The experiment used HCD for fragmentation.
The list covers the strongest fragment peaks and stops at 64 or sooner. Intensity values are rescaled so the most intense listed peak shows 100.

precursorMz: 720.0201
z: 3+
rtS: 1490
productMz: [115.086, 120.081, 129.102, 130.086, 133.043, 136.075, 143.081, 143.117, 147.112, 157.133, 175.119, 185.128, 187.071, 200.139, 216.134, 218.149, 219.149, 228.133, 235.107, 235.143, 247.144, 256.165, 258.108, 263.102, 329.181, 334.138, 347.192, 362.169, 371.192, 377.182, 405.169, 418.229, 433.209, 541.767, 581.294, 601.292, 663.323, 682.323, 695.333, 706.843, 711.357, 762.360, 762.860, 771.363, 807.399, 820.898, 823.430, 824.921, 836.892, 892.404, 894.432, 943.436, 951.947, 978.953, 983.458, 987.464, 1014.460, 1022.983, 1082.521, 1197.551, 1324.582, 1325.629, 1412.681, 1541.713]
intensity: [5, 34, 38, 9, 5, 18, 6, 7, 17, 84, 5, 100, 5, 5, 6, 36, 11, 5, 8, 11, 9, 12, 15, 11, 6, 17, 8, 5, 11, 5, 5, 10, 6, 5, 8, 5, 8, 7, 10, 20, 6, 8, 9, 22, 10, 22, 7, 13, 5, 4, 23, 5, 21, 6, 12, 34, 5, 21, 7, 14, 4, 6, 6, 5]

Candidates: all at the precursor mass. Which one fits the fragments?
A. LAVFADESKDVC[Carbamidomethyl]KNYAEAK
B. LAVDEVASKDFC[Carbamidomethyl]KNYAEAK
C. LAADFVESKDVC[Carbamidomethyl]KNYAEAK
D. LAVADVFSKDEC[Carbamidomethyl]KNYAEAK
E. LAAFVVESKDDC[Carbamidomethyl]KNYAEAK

C, that is, LAADFVESKDVC[Carbamidomethyl]KNYAEAK.

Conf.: 99%
Fragment annotation:
| m/z | ion |
|---|---|
| 147.112 | y(1) |
| 218.149 | y(2) |
| 347.192 | y(3) |
| 418.229 | y(4) |
| 581.294 | y(5) |
| 695.333 | y(6) |
| 823.430 | y(7) |
| 983.458 | y(8) |
| 1082.521 | y(9) |
| 541.767 | y(9)^2 |
| 1197.551 | y(10) |
| 663.323 | y(11)^2 |
| 1412.681 | y(12) |
| 706.843 | y(12)^2 |
| 1541.713 | y(13) |
| 771.363 | y(13)^2 |
| 820.898 | y(14)^2 |
| 894.432 | y(15)^2 |
| 951.947 | y(16)^2 |
| 987.464 | y(17)^2 |
| 1022.983 | y(18)^2 |
| 682.323 | y(18)^3 |
| 185.128 | b(2) |
| 256.165 | b(3) |
| 371.192 | b(4) |
| 129.102 | y(1)-H2O |
| 130.086 | y(1)-NH3 |
| 200.139 | y(2)-H2O |
| 329.181 | y(3)-H2O |
| 762.360 | y(13)-H2O^2 |
| 943.436 | y(16)-NH3^2 |
| 978.953 | y(17)-NH3^2 |
| 157.133 | a(2) |
| 115.086 | int. AA-CO |
| 143.081 | int. AA |
| 187.071 | int. AD |
| 216.134 | int. SK |
| 219.149 | int. FV-CO |
| 235.107 | int. YA |
| 247.144 | int. FV |
| 258.108 | int. AAD |
| 263.102 | int. DF |
| 334.138 | int. ADF |
| 362.169 | int. DFV |
| 433.209 | int. ADFV |
| 120.081 | immonium F |
| 133.043 | immonium C(cam) |
| 136.075 | immonium Y |
| 762.860 | y(13)-H2O^2 isotope |